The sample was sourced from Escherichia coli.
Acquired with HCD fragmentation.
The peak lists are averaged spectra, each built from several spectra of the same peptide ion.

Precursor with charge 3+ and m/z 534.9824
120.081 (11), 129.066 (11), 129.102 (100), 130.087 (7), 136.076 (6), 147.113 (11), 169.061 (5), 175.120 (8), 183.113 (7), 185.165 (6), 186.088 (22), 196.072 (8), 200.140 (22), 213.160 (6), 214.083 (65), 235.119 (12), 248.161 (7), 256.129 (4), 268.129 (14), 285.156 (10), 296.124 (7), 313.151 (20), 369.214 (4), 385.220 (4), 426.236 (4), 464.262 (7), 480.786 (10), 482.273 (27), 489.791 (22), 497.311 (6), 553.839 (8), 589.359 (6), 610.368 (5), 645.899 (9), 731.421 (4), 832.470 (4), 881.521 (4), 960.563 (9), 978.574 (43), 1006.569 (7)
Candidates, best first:
#1 (+27.99)-GQVLAKPGTIKPHTK (high)
Mods: formylation on the N-terminus; Elemental formula: C72H123N21O20; Matched intensity: 86%; Cleavages seen: 11 of 14; Order not fixed by the main ion series: G1-Q2, G8-I10
Peaks accounted for: 147.11 y1+ +K, 248.16 y2+ +T, 385.22 y3+ +H, 482.27 y4+ +P, 610.37 y5+ +K, 881.52 y8+ +GTI, 978.57 y9+ +P, 489.79 y9++, 553.84 y10++ +K, 589.36 y11++ +A, 645.90 y12++ +L, 214.08 b2+ +(+27.99)-GQ, 313.15 b3+ +V, 426.24 b4+ +L, 129.10 y1-H2O+, 130.09 y1-NH3+, 464.26 y4-H2O+, 960.56 y9-H2O+, 480.79 y9-H2O++, 196.07 b2-H2O+, 296.12 b3-NH3+, 186.09 a2+, 285.16 a3+, 185.17 int VL-CO, 200.14 int AK, 213.16 int VL, 235.12 int PH, 256.13 int PGT, 369.21 int PGTI, 497.31 int PGTIK